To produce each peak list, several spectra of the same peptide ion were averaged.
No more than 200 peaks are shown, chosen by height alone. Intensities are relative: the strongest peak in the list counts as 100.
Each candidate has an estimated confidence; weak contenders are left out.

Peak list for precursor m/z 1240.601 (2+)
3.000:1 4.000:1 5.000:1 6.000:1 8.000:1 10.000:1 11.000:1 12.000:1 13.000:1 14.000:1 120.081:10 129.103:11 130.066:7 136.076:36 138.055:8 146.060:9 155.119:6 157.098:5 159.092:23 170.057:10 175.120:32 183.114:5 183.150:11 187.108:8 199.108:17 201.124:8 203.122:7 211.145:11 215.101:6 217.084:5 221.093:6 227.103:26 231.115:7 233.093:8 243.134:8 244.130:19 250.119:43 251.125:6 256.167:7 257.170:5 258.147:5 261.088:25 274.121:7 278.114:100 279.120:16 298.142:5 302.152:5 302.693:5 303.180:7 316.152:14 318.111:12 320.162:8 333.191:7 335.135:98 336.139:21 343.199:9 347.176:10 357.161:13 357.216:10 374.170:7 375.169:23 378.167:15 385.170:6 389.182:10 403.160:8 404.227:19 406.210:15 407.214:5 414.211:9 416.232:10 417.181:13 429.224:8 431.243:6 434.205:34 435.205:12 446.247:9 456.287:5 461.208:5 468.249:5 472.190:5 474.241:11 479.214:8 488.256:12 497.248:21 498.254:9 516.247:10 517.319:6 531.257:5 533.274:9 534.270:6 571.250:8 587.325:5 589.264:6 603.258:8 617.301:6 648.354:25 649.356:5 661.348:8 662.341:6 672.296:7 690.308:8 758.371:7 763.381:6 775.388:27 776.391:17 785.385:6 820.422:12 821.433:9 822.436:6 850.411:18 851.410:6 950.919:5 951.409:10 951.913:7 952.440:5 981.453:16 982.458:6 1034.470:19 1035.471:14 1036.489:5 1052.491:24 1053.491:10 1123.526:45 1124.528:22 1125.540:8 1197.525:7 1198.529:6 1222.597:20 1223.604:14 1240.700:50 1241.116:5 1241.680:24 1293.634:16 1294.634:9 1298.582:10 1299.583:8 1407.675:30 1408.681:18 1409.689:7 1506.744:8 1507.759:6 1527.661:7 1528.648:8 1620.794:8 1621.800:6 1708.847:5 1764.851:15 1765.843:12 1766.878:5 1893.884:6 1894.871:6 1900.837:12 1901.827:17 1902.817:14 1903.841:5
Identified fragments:
y1 +R	175.120
y3 +SA	333.191
y4 +A	404.227
y6 +MI	648.354
y7 +D	763.381
y8 +S	850.411
y9 +M	981.453
y10 +A	1052.491
y11 +A	1123.526
y12 +V	1222.597
y13 +A	1293.634
y14 +N	1407.675
y15 +V	1506.744
y16 +N	1620.794
y18 +GS	1764.851
y19 +E	1893.884
b2 +VM	231.115
b4 +SG	375.169
b5 +V	474.241
b6 +L	587.325
y10-H2O	1034.470
b4-H2O	357.161
a2	203.122
a4	347.176
a5	446.247
internal SGV	244.130
internal AAM	274.121
internal IASA	343.199
internal SGVL	357.216
y6 iso1	649.356
y8 iso1	851.410
y9 iso1	982.458
y10-H2O iso1	1035.471
y10-H2O iso2	1036.489
y10 iso1	1053.491
y11 iso1	1124.528
y11 iso2	1125.540
y12 iso1	1223.604
y13 iso1	1294.634
y14 iso1	1408.681
y14 iso2	1409.689
y15 iso1	1507.759
y16 iso1	1621.800
y18 iso1	1765.843
y19 iso1	1894.871
Candidates:
1. VMSGVLEGSNVNAVAAMSDMIASAR - 99%
Molecular formula: C101H174N30O36S3; Bonds covered: 19 of 24; Stretches of unproven order: V1-M2, S3-G4, G8-S9, M20-I21, S23-A24

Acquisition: Derived from Escherichia coli. The peptide ions were fragmented by HCD.